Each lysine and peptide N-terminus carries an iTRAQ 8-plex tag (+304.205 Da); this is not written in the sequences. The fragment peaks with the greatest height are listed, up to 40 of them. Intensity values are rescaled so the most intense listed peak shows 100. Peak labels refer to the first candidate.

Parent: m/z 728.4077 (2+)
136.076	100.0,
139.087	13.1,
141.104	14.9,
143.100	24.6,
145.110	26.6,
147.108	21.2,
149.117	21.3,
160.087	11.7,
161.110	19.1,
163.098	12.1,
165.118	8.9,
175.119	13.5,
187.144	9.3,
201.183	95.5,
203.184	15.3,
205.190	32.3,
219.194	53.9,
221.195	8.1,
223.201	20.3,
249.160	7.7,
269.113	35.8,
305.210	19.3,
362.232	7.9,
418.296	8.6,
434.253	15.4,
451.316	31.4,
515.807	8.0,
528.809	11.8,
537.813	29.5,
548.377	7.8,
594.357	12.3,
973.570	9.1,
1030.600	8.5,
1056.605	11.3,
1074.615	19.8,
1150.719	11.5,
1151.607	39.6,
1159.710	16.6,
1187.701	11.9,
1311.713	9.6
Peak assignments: 136.076 imm(Y), 269.113 y2, 537.813 b8++, 1074.615 b8, 305.210 whole tag, 1159.710 a9, 594.357 b9++, 1187.701 b9, 528.809 b8-H2O++, 1056.605 b8-H2O, 973.570 b7, 362.232 b1
Candidates, best first:
#1 GGGREVITIYS | good
PTMs: only the fixed ones
Calculated mass: 1454.8036 Da
Precursor mass error: -1.9 ppm
Explained intensity: 33%
Bond coverage: 4 of 10
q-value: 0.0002
Order not fixed by the main ion series: G2-I7, Y10-S11

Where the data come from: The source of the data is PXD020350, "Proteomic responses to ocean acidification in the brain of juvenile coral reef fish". The sample derives from Acanthochromis polyacanthus. Experimental condition: material: whole brain; time: juvenile, 5 weeks old; extract: protein, tryptic peptides, SCX fractionated; mixed channels: control and elevated CO2 (short-term, long-term, inter-generational) for sensitive and tolerant parental phenotypes. Enzymatic digestion was performed using trypsin. The instrument used was Q Exactive HF.